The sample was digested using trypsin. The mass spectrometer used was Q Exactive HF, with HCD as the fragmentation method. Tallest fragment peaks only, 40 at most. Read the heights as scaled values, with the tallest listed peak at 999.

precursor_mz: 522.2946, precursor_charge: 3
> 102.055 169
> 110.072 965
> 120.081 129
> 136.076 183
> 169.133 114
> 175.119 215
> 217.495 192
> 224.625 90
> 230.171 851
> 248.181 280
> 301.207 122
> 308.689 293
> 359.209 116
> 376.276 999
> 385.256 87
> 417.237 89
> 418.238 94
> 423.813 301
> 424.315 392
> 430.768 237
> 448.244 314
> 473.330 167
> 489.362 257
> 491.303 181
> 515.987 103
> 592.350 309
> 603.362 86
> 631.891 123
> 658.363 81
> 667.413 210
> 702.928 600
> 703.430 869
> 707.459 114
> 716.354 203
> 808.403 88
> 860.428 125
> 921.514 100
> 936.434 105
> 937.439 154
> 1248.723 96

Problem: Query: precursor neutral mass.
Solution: The neutral mass is 1563.862 Da, from (m/z − 1.00728) × 3.

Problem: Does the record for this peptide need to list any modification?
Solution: Yes. Present: a TMT 6/10/11-plex tag on the N-terminus, oxidation on M2 and a TMT 6/10/11-plex tag on K10.

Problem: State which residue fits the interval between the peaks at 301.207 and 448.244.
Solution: The residue matching the gap of 147.037 is methionine (M) with oxidation, residue mass 147.035.

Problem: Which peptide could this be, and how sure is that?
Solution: [+229.1629]-AM[+15.9949]PVSELTDK[+229.1629]
Est. probability: 0.99

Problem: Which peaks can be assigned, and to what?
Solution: immonium E 102.055 | intact tag 230.171 | b1 301.207 | y1 376.276 | b2 448.244 | y2 491.303 | y3 592.350 | y6 921.514

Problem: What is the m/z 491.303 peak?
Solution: The peak at m/z 491.303 comes from y2, that is, the last 2 residues (DK), charge 1+.